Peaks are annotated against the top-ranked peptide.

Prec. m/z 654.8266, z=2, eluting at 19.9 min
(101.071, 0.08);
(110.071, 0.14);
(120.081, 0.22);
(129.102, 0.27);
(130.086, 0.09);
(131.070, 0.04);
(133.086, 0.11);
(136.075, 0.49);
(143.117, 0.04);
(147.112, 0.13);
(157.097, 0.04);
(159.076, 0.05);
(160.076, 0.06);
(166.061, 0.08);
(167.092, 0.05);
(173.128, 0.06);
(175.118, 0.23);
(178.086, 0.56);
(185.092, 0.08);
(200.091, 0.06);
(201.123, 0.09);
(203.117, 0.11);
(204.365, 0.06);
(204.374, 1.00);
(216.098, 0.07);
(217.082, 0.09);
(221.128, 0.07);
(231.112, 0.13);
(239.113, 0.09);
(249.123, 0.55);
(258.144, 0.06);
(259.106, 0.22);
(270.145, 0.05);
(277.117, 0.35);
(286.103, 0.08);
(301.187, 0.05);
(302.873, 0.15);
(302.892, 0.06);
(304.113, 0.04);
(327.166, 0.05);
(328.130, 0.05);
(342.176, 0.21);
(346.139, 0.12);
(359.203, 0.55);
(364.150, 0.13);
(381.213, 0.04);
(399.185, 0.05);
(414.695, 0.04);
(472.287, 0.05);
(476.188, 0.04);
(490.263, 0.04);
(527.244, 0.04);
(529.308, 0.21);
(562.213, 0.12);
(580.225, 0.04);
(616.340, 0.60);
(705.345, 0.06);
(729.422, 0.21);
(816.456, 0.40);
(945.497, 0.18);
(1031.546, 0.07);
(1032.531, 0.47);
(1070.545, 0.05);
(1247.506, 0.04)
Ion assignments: 616.340 is y6, 178.086 is a1, 249.123 is a2, 359.203 is y3, 136.075 is Imm-Y, 1032.531 is y10, 816.456 is y8, 277.117 is b2, 175.118 is y1, 259.106 is b2-H2O, 529.308 is y5, 342.176 is y3-NH3, 729.422 is y7, 945.497 is y9, 364.150 is b3, 562.213 is b5-H2O, 346.139 is b3-H2O, 201.123 is int(SI), 217.082 is int(SE), 286.103 is int(SES-H2O), 185.092 is int(PS), 258.144 is int(ISG), 173.128 is int(SI-CO), 472.287 is y4, 159.076 is int(AS), 304.113 is int(SES), 580.225 is b5, 157.097 is int(PS-CO)
Putative peptide: [+42.0106]-YASESISGIPSR (prob. 85%)
Formula: C56H89N15O21
Calculated monoisotopic mass: 1307.6357 Da
Share of listed intensity explained: 62%
Cleavages seen: 9 of 11
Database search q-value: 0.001
Measured neutral mass: 1307.639 Da
Order not fixed by the main ion series: Y1-A2, P10-S11

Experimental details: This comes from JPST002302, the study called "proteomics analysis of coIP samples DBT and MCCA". The sample analysed here came from Mus musculus. Recorded for this sample: genotype: wild type; treatment: IgG control pull-down. For digestion, trypsin was used. MS2 spectra: HCD, acquired on Q Exactive.